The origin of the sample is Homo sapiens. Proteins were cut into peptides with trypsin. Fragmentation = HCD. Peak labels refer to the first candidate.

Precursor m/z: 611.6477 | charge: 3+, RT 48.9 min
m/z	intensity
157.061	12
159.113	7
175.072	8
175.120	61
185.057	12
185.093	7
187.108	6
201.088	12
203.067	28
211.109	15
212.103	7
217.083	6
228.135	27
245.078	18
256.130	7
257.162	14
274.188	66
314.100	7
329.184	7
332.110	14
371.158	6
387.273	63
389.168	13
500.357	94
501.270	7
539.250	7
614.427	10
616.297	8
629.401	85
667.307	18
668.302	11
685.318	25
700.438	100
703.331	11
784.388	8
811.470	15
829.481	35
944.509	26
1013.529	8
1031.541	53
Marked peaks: y1+ +R (175.12) | y2+ +V (274.19) | y3+ +L (387.27) | y4+ +L (500.36) | y5+ +E (629.40) | y6+ +A (700.44) | y7+ +E (829.48) | y8+ +D (944.51) | y9+ +S (1031.54) | b2+ +VQ (228.14) | b3+ +T (329.18) | b5+ +TA (501.27) | b6+ +D (616.30) | b7+ +S (703.33) | y2-NH3+ (257.16) | y7-H2O+ (811.47) | y9-H2O+ (1013.53) | b2-NH3+ (211.11) | b7-H2O+ (685.32) | b8-H2O+ (784.39) | internal SV-CO (159.11) | internal DS-CO (175.07) | internal DS-H2O (185.06) | internal SV (187.11) | internal EA (201.09) | internal DS (203.07) | internal DE-CO (217.08) | internal DE (245.08) | internal SDE-H2O (314.10) | internal SDE (332.11) | internal TTAD (389.17)
Candidate peptides:
1. VQTTADSVSDEAELLVR, very high, 99%
Modifications: none
Monoisotopic mass: 1831.9163 Da
Precursor error: +2.7 ppm
Explained intensity: 91%
Neutral mass: 1831.921 Da
Residues the ladder does not order: V1-Q2, T4-A5